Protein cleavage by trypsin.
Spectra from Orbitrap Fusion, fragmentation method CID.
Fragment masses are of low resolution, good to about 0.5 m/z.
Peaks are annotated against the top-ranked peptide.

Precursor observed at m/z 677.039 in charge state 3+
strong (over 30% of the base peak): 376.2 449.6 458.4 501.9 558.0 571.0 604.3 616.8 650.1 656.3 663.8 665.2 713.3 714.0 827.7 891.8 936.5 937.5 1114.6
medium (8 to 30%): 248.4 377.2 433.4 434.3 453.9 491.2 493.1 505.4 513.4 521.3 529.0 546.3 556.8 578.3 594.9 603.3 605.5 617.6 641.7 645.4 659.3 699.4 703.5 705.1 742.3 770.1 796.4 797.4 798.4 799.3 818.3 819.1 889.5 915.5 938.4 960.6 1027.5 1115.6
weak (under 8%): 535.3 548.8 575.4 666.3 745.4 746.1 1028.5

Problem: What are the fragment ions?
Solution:
m/z 827.7: b13++
m/z 458.4: y6++
m/z 376.2: y1+
m/z 714.0: b11++
m/z 663.8: b10++
m/z 1114.6: b8+
m/z 558.0: b8++
m/z 501.9: y7++
m/z 603.3: y3+
m/z 1115.6: b8+ isotope
m/z 505.4: b7-H2O++
m/z 1027.5: b7+
m/z 915.5: y6+
m/z 818.3: y5+ or b13-H2O++
m/z 377.2: y1+ isotope
m/z 546.3: y2+
m/z 742.3: b12++
m/z 1028.5: b7+ isotope
m/z 575.4: y8++
m/z 548.8: b8-H2O++

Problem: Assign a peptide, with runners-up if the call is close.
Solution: (tmt)-LTFDSSFSPNTGK(ac)K(tmt) - 0.99

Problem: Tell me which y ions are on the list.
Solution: y1, y2, y3, y6, y7 and y8.

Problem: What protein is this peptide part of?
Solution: Non-selective voltage-gated ion channel VDAC1 (VDAC1, P21796), residues 97 to 110.

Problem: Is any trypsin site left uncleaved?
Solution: Missed sites: 0.